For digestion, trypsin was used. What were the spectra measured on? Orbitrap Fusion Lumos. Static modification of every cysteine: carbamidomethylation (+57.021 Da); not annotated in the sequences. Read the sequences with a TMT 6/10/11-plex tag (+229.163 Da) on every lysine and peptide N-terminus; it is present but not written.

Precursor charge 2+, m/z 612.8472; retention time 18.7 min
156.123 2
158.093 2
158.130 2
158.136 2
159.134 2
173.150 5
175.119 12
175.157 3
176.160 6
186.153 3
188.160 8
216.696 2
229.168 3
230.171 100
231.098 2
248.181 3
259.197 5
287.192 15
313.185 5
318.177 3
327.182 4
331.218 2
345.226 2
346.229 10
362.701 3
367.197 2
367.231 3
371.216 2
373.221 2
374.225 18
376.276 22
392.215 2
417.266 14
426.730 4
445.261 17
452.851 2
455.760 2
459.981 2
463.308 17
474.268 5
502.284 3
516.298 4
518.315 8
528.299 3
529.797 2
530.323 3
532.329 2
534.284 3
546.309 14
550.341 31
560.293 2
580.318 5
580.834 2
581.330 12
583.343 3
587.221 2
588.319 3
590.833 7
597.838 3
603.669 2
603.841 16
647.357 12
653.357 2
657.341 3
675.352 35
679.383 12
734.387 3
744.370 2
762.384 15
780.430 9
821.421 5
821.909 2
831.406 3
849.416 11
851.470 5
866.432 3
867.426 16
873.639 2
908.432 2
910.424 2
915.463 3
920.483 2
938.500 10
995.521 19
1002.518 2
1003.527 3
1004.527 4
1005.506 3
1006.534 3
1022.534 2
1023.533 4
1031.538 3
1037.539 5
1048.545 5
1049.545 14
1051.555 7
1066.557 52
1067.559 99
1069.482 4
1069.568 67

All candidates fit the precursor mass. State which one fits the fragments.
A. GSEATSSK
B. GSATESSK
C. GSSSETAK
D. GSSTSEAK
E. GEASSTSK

B, which is GSATESSK.

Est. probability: 99%
Fragment assignments:
- cleaved tag, 230.171
- a1, 259.197
- b1, 287.192
- a2, 346.229
- b2, 374.225
- y1, 376.276
- a3, 417.266
- b3, 445.261
- y2, 463.308
- a4, 518.315
- b4-18, 528.299
- y3-18, 532.329
- b4, 546.309
- y3, 550.341
- precursor-18^2, 603.841
- a5, 647.357
- b5-18, 657.341
- b5, 675.352
- y4, 679.383
- a6, 734.387
- b6-18, 744.370
- b6, 762.384
- y5, 780.430
- a7, 821.421
- b7-18, 831.406
- b7, 849.416
- y6, 851.470
- y7-18, 920.483
- y7, 938.500